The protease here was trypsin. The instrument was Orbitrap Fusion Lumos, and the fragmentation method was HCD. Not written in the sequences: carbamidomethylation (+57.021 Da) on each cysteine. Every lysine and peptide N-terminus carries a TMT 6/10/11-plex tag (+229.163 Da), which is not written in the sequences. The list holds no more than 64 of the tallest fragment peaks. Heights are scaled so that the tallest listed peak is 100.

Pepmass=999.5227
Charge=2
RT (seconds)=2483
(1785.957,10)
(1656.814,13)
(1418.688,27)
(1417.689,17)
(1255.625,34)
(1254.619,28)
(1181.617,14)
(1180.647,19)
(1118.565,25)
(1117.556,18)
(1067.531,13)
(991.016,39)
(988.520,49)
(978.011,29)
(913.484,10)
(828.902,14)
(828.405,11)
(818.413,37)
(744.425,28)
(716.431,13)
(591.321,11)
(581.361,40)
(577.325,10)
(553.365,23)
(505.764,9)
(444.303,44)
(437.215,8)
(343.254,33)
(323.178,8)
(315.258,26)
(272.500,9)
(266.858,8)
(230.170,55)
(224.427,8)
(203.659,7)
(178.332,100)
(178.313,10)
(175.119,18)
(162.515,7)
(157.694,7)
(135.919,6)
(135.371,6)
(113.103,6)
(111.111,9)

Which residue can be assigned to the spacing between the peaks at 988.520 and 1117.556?
Here the gap is 129.036, a match for glutamate (E) with its residue mass of 129.043.

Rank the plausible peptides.
LTHYHEGLPTTWGTR
Posterior probability: 0.99

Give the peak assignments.
175.12	y1
818.41	y7
988.52	y9
1117.56	y10
1254.62	y11
1417.69	y12
828.41	y14++
343.25	b1
444.30	b2
581.36	b3
744.43	b4
1067.53	b7
1180.65	b8
913.48	y8-H2O
315.26	a1
553.37	a3
716.43	a4
991.02	p-NH3++
437.22	int HEGL
230.17	whole tag
828.90	y14++ isotope
1255.63	y11 isotope
1418.69	y12 isotope

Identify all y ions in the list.
y1, y7, y9, y10, y11, y12 and y14.